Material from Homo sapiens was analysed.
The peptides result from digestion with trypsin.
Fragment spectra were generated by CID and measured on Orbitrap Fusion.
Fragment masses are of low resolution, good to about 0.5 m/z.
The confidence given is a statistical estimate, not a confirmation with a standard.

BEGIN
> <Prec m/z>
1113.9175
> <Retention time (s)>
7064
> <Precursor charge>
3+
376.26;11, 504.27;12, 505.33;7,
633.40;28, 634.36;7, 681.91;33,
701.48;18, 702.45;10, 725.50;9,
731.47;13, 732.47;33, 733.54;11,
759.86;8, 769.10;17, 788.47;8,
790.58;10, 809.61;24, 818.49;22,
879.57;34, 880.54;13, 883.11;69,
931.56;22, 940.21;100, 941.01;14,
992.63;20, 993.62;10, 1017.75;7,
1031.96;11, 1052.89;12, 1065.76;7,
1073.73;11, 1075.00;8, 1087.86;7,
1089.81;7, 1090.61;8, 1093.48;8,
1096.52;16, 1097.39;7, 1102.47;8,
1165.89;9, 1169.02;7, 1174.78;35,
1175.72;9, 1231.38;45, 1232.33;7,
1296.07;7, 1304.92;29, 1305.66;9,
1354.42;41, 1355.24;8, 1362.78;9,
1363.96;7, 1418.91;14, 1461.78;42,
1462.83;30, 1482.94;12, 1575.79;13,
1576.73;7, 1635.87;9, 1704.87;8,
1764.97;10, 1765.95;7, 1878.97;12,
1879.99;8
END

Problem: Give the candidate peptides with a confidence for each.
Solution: [+229.1629]-K[+229.1629]TTVETEDSSVENPEQDLFVEQK[+229.1629]
Probability: 99%
Other contenders: none

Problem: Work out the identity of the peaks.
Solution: 376.26 [y1], 504.27 [y2], 633.40 [y3], 732.47 [y4], 879.57 [y5], 992.63 [y6], 1461.78 [y10], 731.47 [y10^2], 1575.79 [y11], 788.47 [y11^2], 1704.87 [y12], 1017.75 [b5], 1362.78 [b8], 681.91 [b8^2], 725.50 [b9^2], 769.10 [b10^2], 1635.87 [b11], 818.49 [b11^2], 1764.97 [b12], 883.11 [b12^2], 1878.97 [b13], 940.21 [b13^2], 1052.89 [b15^2], 1174.78 [b17^2], 1231.38 [b18^2], 1304.92 [b19^2], 1354.42 [b20^2], 1418.91 [b21^2], 1482.94 [b22^2], 809.61 [b11-H2O^2], 634.36 [y3+i], 733.54 [y4+i], 880.54 [y5+i], 993.62 [y6+i], 1363.96 [b8+i], 1462.83 [y10+i], 1576.73 [y11+i], 1765.95 [b12+i], 1879.99 [b13+i]

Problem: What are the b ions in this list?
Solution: b5, b8, b9, b10, b11, b12, b13, b15, b17, b18, b19, b20, b21 and b22.

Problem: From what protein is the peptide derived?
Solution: Microtubule-actin cross-linking factor 1, isoforms 1/2/3/4/5 (MACF1, Q9UPN3), residues 2069 to 2091.

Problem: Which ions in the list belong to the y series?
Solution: y1, y2, y3, y4, y5, y6, y10, y11 and y12.